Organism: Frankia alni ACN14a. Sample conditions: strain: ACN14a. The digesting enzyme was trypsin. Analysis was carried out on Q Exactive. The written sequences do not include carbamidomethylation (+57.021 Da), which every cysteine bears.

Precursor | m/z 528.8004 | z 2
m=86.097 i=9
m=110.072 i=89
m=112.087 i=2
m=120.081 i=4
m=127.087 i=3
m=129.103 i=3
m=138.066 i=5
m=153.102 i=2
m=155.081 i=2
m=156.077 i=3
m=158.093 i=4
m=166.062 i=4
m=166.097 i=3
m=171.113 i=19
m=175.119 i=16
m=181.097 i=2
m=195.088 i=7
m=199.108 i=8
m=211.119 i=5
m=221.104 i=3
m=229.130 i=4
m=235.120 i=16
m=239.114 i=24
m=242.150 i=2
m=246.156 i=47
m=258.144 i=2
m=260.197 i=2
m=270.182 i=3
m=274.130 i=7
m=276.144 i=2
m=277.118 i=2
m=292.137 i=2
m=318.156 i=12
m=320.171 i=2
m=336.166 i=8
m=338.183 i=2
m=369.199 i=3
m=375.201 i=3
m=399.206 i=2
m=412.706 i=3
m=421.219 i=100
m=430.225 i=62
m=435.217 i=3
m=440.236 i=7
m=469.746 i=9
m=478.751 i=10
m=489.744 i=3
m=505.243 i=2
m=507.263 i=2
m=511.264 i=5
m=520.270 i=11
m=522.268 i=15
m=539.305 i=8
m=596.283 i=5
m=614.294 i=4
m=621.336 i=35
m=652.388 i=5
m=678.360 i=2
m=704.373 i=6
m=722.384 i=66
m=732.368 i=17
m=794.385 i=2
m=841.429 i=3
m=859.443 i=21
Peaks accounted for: 86.097 [immonium L/I]; 110.072 [immonium H]; 112.087 [immonium R-NH3]; 120.081 [immonium F]; 153.102 [b2-H2O+]; 158.093 [y1-NH3+]; 171.113 [b2+]; 175.119 [y1+]; 258.144 [b3+]; 369.199 [y3+]; 440.236 [y4+]; 539.305 [y5+]; 652.388 [y6+]
Suggested sequence: LGSFLVAHGR [99%]
Elemental formula: C48H77N15O12
Explained intensity: 23%
Bonds covered: 7 of 9
Taxon: Frankia alni
Observed mass: 1055.586 Da
Residues whose order the peaks leave open: L1-G2, H8-G9